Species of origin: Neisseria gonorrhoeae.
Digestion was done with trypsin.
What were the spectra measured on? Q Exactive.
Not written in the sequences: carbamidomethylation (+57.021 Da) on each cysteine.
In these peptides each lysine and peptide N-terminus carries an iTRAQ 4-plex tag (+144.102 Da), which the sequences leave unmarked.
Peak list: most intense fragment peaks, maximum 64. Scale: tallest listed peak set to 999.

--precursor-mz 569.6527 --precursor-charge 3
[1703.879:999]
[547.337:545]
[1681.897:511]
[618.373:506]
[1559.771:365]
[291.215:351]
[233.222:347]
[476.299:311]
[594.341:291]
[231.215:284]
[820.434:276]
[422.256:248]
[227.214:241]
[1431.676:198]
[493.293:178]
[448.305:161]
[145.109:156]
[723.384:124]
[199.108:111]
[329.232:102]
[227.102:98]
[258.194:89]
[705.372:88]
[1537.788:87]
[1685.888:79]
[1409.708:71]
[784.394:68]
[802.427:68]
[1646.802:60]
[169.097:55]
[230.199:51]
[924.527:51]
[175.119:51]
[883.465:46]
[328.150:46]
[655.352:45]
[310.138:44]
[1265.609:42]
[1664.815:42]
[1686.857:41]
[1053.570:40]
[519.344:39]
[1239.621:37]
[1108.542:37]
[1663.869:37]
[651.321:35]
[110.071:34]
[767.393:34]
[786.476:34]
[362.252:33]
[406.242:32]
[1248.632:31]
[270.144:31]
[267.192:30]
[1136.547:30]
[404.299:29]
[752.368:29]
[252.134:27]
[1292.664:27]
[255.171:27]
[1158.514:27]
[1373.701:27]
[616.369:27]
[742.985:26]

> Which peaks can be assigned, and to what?
291.215 y1 | 422.256 y2 | 493.293 y3 | 594.341 y4 | 723.384 y5 | 820.434 y6 | 258.194 b1 | 329.232 b2 | 476.299 b3 | 547.337 b4 | 618.373 b5 | 705.372 y5-H2O | 802.427 y6-H2O | 230.199 a1 | 448.305 a3 | 519.344 a4 | 169.097 internal AP | 199.108 internal TP | 227.102 internal PE | 252.134 internal PAT-H2O | 270.144 internal PAT | 310.138 internal TPE-H2O | 328.150 internal TPE | 145.109 cleaved tag

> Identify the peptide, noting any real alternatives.
* IAFAAPATPETAMK (99%)

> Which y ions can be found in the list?
y1, y2, y3, y4, y5 and y6.